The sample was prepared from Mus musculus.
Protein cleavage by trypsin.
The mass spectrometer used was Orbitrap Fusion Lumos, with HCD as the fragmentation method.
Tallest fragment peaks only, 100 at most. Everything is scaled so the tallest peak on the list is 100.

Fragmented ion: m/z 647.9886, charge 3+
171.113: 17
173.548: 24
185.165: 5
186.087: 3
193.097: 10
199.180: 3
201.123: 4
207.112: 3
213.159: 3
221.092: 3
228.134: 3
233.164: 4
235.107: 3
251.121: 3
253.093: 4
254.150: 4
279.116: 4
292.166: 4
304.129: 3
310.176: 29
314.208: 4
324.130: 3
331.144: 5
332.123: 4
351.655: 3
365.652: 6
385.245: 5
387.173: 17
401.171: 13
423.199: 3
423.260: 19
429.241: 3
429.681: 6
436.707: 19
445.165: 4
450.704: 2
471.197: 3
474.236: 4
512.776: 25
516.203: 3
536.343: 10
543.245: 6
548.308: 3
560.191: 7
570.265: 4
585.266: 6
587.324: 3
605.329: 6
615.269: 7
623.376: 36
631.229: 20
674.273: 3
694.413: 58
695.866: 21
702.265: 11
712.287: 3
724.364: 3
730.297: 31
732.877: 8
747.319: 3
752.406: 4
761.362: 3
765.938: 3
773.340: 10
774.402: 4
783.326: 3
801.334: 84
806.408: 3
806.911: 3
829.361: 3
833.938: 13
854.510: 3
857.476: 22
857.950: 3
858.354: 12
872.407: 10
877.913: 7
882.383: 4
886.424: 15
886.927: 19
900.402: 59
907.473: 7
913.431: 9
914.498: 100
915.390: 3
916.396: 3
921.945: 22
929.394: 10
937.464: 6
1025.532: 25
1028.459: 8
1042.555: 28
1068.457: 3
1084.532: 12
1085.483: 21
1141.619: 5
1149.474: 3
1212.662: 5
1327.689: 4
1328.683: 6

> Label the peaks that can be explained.
171.11 (b2) | 186.09 (int. QG) | 193.10 (int. GY-CO) | 201.12 (int. SL) | 207.11 (int. YA-CO) | 221.09 (int. GY) | 228.13 (int. VQ) | 235.11 (int. YA) | 253.09 (int. HD) | 292.17 (y2-H2O) | 310.18 (y2) | 314.21 (int. SLL) | 324.13 (int. HDA) | 331.14 (b3) | 365.65 (b6++) | 385.25 (int. ASLL) | 401.17 (b7++) | 423.20 (int. HDAV) | 423.26 (y3) | 429.24 (y7++) | 445.17 (int. C(cam)FH) | 450.70 (b8++) | 471.20 (int. FHDA) | 512.78 (y9-H2O++) | 516.20 (int. AC(cam)FH) | 536.34 (y4) | 543.25 (b10++) | 560.19 (int. C(cam)FHD) | 615.27 (b5) | 623.38 (y5) | 694.41 (y6) | 712.29 (b6-H2O) | 724.36 (y13-NH3++) | 730.30 (b6) | 732.88 (y13++) | 773.34 (a7) | 783.33 (b7-H2O) | 801.33 (b7) | 806.41 (y14++) | 806.91 (y14++ iso1) | 857.48 (y7) | 872.41 (a8) | 877.91 (y15-NH3++) | 886.42 (y15++) | 886.93 (y15++ iso1) | 900.40 (b8) | 913.43 (y16-NH3++) | 914.50 (y8) | 921.95 (y16++) | 1025.53 (y9-NH3) | 1028.46 (b9) | 1042.56 (y9) | 1068.46 (b10-NH3) | 1085.48 (b10) | 1141.62 (y10) | 1212.66 (y11) | 1327.69 (y12) | 1328.68 (y12 iso1)

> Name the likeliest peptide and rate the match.
VAC(cam)FHDAVQGYASLLYK, near certain